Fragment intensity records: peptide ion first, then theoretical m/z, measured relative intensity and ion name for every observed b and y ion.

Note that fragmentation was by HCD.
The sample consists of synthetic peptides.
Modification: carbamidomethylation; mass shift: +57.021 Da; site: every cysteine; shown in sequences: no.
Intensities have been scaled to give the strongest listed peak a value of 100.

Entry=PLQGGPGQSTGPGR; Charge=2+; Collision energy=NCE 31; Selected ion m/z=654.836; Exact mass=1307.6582
175.1190 (2) = y1
211.1441 (28) = b2
329.1932 (7) = y3
339.2027 (31) = b3
386.2146 (13) = y4
396.2242 (6) = b4
428.7172 (8) = y9²⁺
453.2456 (4) = b5
457.2279 (6) = y10²⁺
485.7387 (3) = y11²⁺
487.2623 (9) = y5
549.7679 (20) = y12²⁺
574.2944 (26) = y6
606.3100 (8) = y13²⁺
702.3529 (5) = y7
735.3784 (2) = b8
759.3744 (6) = y8
822.4105 (1) = b9
856.4272 (47) = y9
913.4486 (29) = y10
970.4701 (100) = y11
1098.5287 (48) = y12
1211.6127 (9) = y13

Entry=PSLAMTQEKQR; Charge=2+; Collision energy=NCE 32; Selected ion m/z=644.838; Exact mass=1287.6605
175.1190 (19) = y1
185.0921 (47) = b2
298.1761 (42) = b3
303.1775 (12) = y2
369.2133 (38) = b4
395.2143 (5) = y6²⁺
431.2725 (18) = y3
460.7346 (11) = y7²⁺
496.2531 (22) = y8²⁺
500.2537 (7) = b5
552.7952 (36) = y9²⁺
557.7817 (1) = b10²⁺
560.3151 (15) = y4
596.3112 (42) = y10²⁺
601.3014 (8) = b6
688.3737 (29) = y5
729.3600 (3) = b7
789.4213 (84) = y6
858.4026 (3) = b8
920.4619 (92) = y7
986.4976 (3) = b9
991.4990 (100) = y8
1104.5830 (37) = y9
1114.5562 (4) = b10
1191.6150 (38) = y10

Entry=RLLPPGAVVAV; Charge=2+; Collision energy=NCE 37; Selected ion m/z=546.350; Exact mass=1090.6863
118.0863 (12) = y1
189.1234 (21) = y2
288.1918 (2) = y3
289.1947 (2) = b5²⁺
317.7054 (7) = b6²⁺
353.2239 (14) = b7²⁺
383.2765 (10) = b3
402.7581 (3) = b8²⁺
634.4035 (31) = b6
705.4406 (100) = b7
709.4243 (2) = y8
804.5090 (92) = b8
903.5775 (13) = b9
974.6146 (3) = b10

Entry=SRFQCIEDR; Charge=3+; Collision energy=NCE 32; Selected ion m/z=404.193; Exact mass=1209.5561
175.1190 (49) = y1
244.1404 (23) = b2
260.1373 (15) = b4²⁺
290.1459 (40) = y2
340.1527 (6) = b5²⁺
391.2088 (18) = b3
419.1885 (100) = y3
519.2674 (54) = b4
532.2725 (37) = y4
679.2980 (23) = b5
692.3032 (17) = y5

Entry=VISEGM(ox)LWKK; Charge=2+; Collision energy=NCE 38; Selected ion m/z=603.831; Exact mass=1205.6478
147.1128 (44) = y1
213.1598 (67) = b2
275.2078 (54) = y2
454.2390 (6) = y7²⁺
461.2871 (69) = y3
497.7549 (13) = y8²⁺
574.3712 (27) = y4
721.4066 (4) = y5
778.4280 (35) = y6
907.4706 (17) = y7
994.5026 (100) = y8
1107.5867 (6) = y9

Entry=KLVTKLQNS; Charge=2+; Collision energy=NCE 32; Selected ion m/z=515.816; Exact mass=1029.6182
106.0499 (6) = y1
220.0928 (23) = y2
242.1863 (26) = b2
341.2547 (26) = b3
348.1514 (17) = y3
406.2737 (6) = b7²⁺
442.3024 (46) = b4
461.2354 (11) = y4
463.2951 (6) = b8²⁺
589.3304 (34) = y5
690.3781 (66) = y6
789.4465 (100) = y7
811.5400 (11) = b7
902.5306 (43) = y8

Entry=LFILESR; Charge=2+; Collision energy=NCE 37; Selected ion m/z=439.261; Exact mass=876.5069
175.1190 (19) = y1
261.1598 (38) = b2
262.1510 (66) = y2
374.2438 (2) = b3
391.1936 (23) = y3
504.2776 (64) = y4
617.3617 (100) = y5
764.4301 (33) = y6